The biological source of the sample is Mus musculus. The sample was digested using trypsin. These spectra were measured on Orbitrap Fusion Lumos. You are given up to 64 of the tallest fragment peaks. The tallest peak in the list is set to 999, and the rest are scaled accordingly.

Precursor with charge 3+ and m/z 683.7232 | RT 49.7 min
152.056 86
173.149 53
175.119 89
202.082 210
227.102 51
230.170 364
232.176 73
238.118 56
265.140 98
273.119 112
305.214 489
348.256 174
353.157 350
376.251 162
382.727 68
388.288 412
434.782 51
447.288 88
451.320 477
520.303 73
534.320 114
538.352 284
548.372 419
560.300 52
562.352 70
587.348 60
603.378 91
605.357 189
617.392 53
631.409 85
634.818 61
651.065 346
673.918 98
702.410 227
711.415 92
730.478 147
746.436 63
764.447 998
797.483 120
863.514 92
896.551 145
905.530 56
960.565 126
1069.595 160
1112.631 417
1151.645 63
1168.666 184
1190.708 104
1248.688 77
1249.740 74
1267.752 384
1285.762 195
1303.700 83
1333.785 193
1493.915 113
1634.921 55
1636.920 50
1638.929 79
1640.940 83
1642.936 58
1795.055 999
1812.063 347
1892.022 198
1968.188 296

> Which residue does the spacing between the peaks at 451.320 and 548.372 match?
Observed 97.052, residue mass 97.053, matched to proline (P).

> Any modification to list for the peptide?
Yes, as follows: a TMTpro tag on the N-terminus, a TMTpro tag on K7, phosphorylation on S9 and a TMTpro tag on K11.

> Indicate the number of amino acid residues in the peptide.
The peptide is 11 residues long.

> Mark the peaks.
| m/z | ion |
|---|---|
| 305.214 | whole tag |
| 348.256 | a1 |
| 376.251 | b1 |
| 447.288 | b2 |
| 451.320 | y1 |
| 534.320 | b3 |
| 548.372 | y2 |
| 587.348 | b4-H2O |
| 603.378 | b7²⁺ |
| 605.357 | b4 |
| 617.392 | y3-H3PO4 |
| 651.065 | parent-H3PO4³⁺ |
| 673.918 | y7-H3PO4²⁺ |
| 702.410 | b5 |
| 746.436 | y4-H3PO4 |

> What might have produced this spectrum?
[TMTpro]-AASAPAK[TMTpro]ES[Phospho]PK[TMTpro] [very strong, 99%]

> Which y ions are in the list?
y1 and y2.